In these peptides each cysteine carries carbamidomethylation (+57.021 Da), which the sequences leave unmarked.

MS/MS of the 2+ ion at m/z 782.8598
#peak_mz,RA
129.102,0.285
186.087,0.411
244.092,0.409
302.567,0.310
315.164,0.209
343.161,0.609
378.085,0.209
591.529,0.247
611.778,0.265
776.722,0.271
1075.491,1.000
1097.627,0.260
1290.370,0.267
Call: NEVFPGQEFNNNR
How sure: probable, 90%
PTMs: none; Formula: C67H97N21O23; Calculated monoisotopic mass: 1563.7066 Da; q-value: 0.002; Source protein: Phospholipase (ASPBRDRAFT_29331, A0A1L9ULB3); Taxon: Aspergillus brasiliensis; Measured neutral mass: 1563.705 Da; Order taken from the database: N1-E2, P5-R13
Marked peaks:
186.087 → GQ internal
244.092 → b2
315.164 → a3
343.161 → b3
611.778 → y10(2+)
1075.491 → y9

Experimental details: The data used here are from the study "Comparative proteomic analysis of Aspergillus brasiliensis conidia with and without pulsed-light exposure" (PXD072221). The material is from Aspergillus brasiliensis CBS 101740. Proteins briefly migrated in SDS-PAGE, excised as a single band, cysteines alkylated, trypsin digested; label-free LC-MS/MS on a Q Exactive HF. Experimental condition: strain: CBS 101740; material: conidia; treatment: pulsed light; dose: 1.24 J/cm2. The enzyme used for digestion was trypsin. Acquisition was done on Q Exactive HF.